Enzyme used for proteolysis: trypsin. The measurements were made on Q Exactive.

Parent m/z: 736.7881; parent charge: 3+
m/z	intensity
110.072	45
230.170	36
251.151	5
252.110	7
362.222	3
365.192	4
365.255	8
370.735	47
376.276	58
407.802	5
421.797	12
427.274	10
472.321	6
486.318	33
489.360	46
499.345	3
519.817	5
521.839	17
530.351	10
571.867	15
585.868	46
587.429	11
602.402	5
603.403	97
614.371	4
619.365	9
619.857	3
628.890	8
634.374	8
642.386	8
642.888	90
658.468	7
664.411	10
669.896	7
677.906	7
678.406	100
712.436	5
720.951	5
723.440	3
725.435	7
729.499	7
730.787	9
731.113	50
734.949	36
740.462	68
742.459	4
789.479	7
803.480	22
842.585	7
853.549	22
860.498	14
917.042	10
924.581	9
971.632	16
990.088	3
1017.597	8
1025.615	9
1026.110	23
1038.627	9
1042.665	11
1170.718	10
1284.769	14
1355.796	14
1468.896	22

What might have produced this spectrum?
- [+229.1629]-K[+229.1629]AALEAQNALHNIK[+229.1629] | firm

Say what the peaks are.
678.406 (b9^2), 603.403 (y3), 642.888 (b8^2), 740.462 (y4), 376.276 (y1), 731.113 (prec-NH3^3), 370.735 (y4^2), 489.360 (y2), 585.868 (b7^2), 110.072 (H immonium), 230.170 (cleaved tag), 734.949 (b10^2), 486.318 (b5^2), 803.480 (b11^2), 853.549 (y5), 1468.896 (b10), 521.839 (b6^2), 971.632 (b5), 1284.769 (b8), 860.498 (b12^2), 1355.796 (b9), 421.797 (b4^2), 1042.665 (b6), 587.429 (b1), 1170.718 (b7), 427.274 (y5^2), 917.042 (b13^2), 730.787 (prec-H2O^3), 924.581 (y6), 619.365 (y9^2), 1038.627 (y7), 634.374 (b8-NH3^2), 365.255 (b3^2), 842.585 (b4), 252.110 (internal-HN), 669.896 (b9-NH3^2), 729.499 (b3), 658.468 (b2), 251.151 (internal-LH), 519.817 (y7^2), 365.192 (internal-LHN), 362.222 (y4-NH3^2), 723.440 (y4-NH3)

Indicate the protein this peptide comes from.
CUGBP Elav-like family member 2 (Celf2, Q9Z0H4), residues 94 to 107.

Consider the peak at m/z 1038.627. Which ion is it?
m/z 1038.627 is assigned as y7, that is, the last 7 residues (NALHNIK), charge 1+.